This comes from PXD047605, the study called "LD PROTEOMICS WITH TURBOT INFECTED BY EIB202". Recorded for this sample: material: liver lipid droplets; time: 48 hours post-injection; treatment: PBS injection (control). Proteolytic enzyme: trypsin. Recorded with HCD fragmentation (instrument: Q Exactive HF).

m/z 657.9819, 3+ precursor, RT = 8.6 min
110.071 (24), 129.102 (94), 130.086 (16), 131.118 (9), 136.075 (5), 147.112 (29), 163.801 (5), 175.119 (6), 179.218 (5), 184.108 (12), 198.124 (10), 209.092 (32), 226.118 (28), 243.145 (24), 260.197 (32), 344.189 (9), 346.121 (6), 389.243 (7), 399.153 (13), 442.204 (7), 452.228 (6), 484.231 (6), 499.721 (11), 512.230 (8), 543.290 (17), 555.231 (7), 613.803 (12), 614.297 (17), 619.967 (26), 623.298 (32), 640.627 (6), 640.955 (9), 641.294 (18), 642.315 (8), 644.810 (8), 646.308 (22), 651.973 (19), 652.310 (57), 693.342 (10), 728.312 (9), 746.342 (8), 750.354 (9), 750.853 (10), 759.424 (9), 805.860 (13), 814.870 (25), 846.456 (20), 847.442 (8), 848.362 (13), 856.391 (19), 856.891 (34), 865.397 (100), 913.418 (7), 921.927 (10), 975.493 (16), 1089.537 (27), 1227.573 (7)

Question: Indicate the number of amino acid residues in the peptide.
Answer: 17 residues long.

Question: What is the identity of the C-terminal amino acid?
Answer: It is lysine (K).

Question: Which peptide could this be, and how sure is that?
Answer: NKTEDASHNESLQEELK, 0.99

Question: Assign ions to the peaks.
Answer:
ion	m/z
imm. H	110.071
y1-18	129.102
y1-17	130.086
y1	147.112
b2-17	226.118
b2	243.145
y2	260.197
b3	344.189
internal TED	346.121
y3	389.243
b8(2+)	442.204
b10-17(2+)	555.231
y10(2+)	613.803
y16(3+)	619.967
b6-18	641.294
prec-18(3+)	651.973
prec-17(3+)	652.310
b7-18	728.312
b7	746.342
y13(2+)	750.354
y13(2+)+i	750.853
y6	759.424
y14-18(2+)	805.860
y14(2+)	814.870
y7	846.456
b15-17(2+)	848.362
y15-18(2+)	856.391
y15-17(2+)	856.891
y15(2+)	865.397
b16(2+)	913.418
y8	975.493
y9	1089.537